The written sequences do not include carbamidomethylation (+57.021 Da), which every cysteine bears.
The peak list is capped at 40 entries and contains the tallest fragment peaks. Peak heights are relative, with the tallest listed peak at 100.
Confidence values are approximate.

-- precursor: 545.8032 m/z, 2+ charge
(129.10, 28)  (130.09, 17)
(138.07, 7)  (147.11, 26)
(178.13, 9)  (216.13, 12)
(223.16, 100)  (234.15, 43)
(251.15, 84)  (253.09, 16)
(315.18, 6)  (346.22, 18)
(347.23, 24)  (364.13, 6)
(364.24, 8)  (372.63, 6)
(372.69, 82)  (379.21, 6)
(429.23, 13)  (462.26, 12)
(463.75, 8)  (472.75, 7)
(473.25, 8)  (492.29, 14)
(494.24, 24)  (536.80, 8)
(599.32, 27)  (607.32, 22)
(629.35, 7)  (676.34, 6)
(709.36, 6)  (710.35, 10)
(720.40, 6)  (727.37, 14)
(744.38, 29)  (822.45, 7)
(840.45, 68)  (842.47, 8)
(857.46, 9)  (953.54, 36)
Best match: HLLQHDLSK, probability 99%
Mass error: -1.1 ppm
Share of listed intensity explained: 91%
Cleavages seen: 8 of 8
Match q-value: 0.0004
Observed mass: 1089.592 Da
Order not fixed by the main ion series: none
What each peak is:
- 147.11: y1
- 234.15: y2
- 347.23: y3
- 462.26: y4
- 599.32: y5
- 727.37: y6
- 840.45: y7
- 953.54: y8
- 251.15: b2
- 364.24: b3
- 492.29: b4
- 629.35: b5
- 315.18: b5 2+
- 744.38: b6
- 372.69: b6 2+
- 857.46: b7
- 429.23: b7 2+
- 472.75: b8 2+
- 129.10: y1-H2O
- 130.09: y1-NH3
- 216.13: y2-H2O
- 709.36: y6-H2O
- 710.35: y6-NH3
- 822.45: y7-H2O
- 346.22: b3-H2O
- 463.75: b8-H2O 2+
- 223.16: a2
- 536.80: parent-H2O 2+
- 253.09: int(HD)
- 379.21: int(LQH)
- 494.24: int(LQHD)

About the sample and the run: The study covers Escherichia coli and Saccharomyces cerevisiae. Trx-Pol32 RBM kinase reactions were reduced with TCEP, alkylated with iodoacetamide, desalted, digested with trypsin, cleaned up on C18, with optional TiO2 phosphopeptide enrichment. nanoLC on PepMap Neo C18, Orbitrap Exploris 480 with FAIMS, DDA HCD. Digestion enzyme: trypsin. The fragmentation method was HCD, and the measurements were made on Orbitrap Exploris 480.